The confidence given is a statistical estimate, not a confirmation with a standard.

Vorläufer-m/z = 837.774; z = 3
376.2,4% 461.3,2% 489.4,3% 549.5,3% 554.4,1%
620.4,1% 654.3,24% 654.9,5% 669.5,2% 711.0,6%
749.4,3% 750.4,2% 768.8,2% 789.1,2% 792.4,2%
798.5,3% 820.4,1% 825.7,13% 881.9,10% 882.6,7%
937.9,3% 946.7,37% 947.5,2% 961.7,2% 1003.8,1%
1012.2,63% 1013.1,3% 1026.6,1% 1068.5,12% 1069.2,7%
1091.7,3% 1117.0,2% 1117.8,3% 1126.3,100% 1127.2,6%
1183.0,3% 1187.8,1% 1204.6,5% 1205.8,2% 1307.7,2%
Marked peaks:
- 376.2: b3+
- 489.4: b4+
- 549.5: y9++
- 554.4: y5+
- 620.4: b5+
- 654.3: y11++
- 669.5: y6+
- 711.0: y12++
- 749.4: b6+
- 789.1: y20+++
- 798.5: y7+
- 825.7: y14++
- 881.9: y15++
- 946.7: y16++
- 961.7: y8+
- 1012.2: y17++
- 1068.5: y18++
- 1091.7: b9+
- 1126.3: y19++
- 1183.0: y20++
- 1204.6: b10+
- 1307.7: y11+
Possible identities:
1. FIDIMELNDIPLK[+8.0142]YEDVQTAK[+8.0142] - 99%
Chemical formula: C101[13C]12H179N21[15N]4O36S
Calculated mass: 2510.2949 Da
Explained intensity: 85%
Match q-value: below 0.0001
Protein: Carboxylic ester hydrolase (NWMN_2350, A0A0H3KAD5)
Measured neutral mass: 2510.300 Da
Order not fixed by the main ion series: N8-D9, P11-L12, V17-K21

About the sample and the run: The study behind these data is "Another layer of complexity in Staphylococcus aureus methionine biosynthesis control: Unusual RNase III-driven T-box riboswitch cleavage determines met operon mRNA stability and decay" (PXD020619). Taxonomy: Staphylococcus aureus subsp. aureus str. Newman. Digested with trypsin. Fragmented by CID. Fragments were measured at unit resolution, so match them within 0.5 m/z.